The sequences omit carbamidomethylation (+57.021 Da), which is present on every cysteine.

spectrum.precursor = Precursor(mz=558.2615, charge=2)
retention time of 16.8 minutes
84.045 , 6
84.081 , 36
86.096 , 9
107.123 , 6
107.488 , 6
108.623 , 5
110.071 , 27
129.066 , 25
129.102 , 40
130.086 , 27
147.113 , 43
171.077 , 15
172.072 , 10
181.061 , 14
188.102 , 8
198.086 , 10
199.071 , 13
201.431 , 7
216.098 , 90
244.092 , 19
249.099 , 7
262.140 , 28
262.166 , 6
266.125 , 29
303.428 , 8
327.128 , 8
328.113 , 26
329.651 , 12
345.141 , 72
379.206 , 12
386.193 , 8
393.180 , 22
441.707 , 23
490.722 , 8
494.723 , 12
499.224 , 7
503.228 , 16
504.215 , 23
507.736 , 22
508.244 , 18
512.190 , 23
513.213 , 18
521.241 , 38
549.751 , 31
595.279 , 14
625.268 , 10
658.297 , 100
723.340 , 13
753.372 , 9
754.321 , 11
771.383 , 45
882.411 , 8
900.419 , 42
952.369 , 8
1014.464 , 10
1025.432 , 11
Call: TNEIHQMDK
Confidence: 99%
Molecular formula: C45H74N14O17S
Calculated monoisotopic mass: 1114.5077 Da
Cleavages seen: 8 of 8
Protein match: 2-methylcitrate dehydratase (prpD, A0ABM5LYS3)
Species: Bacillus atrophaeus
Order not shown by the fragments: none
Peak annotations: immonium E-H2O (84.045) | immonium K-NH3 (84.081) | immonium L/I (86.096) | immonium H (110.071) | y1-H2O (129.102) | y1-NH3 (130.086) | y1 (147.113) | a2 (188.102) | b2-H2O (198.086) | b2-NH3 (199.071) | b2 (216.098) | int. NE (244.092) | y2 (262.140) | int. HQ (266.125) | b3-H2O (327.128) | b3-NH3 (328.113) | y5++ (329.651) | b3 (345.141) | int. IHQ (379.206) | y6++ (386.193) | y3 (393.180) | y7-H2O++ (441.707) | y8-NH3++ (499.224) | y4-H2O (503.228) | y4-NH3 (504.215) | y8++ (507.736) | int. HQMD (512.190) | y4 (521.241) | precursor-NH3++ (549.751) | b5 (595.279) | y5 (658.297) | b6 (723.340) | y6-H2O (753.372) | y6 (771.383) | y7-H2O (882.411) | y7 (900.419) | b8-NH3 (952.369) | y8 (1014.464)

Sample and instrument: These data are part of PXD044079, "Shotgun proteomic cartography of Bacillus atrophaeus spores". The sample was prepared from Bacillus atrophaeus ATCC 9372. Conditions of this sample: strain: ATCC 9372; material: spores; extract: SDS-PAGE single band, trypsin digest. The protein sample was treated with trypsin for digestion. Acquired on Q Exactive HF.